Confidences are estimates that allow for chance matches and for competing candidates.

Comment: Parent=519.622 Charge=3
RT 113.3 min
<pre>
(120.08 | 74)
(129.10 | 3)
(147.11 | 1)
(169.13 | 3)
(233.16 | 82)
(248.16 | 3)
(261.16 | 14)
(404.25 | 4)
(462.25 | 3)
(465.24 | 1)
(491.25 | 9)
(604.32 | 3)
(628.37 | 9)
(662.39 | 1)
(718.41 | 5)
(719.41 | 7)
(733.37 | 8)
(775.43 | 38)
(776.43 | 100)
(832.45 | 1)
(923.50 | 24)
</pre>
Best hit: LKTDGLPVEIGGTEK, 0.90
Molecular formula: C68H117N17O24 | Theoretical neutral mass: 1555.8457 Da | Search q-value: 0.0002 | Protein match: Leucine--tRNA ligase (leuS, Q88DN1) | Protein positions: 613-627 | Species: Pseudomonas putida | Measured neutral mass: 1555.844 Da | Stretches of unproven order: L1-L6, G11-E14
Explained peaks:
m/z 491.25: y5
m/z 628.37: b6
m/z 733.37: y7
m/z 129.10: y1-H2O
m/z 604.32: y6
m/z 465.24: y9^2
m/z 147.11: y1
m/z 832.45: y8

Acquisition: Source organism: Pseudomonas putida KT2440. Recorded for this sample: strain: PaW85 (KT2440 isogenic); material: whole cells; genotype: rluA deletion; medium: M9 glucose + casamino acids; time: mid-log phase. Proteins were proteolysed with trypsin. Spectrometer: LTQ Orbitrap XL.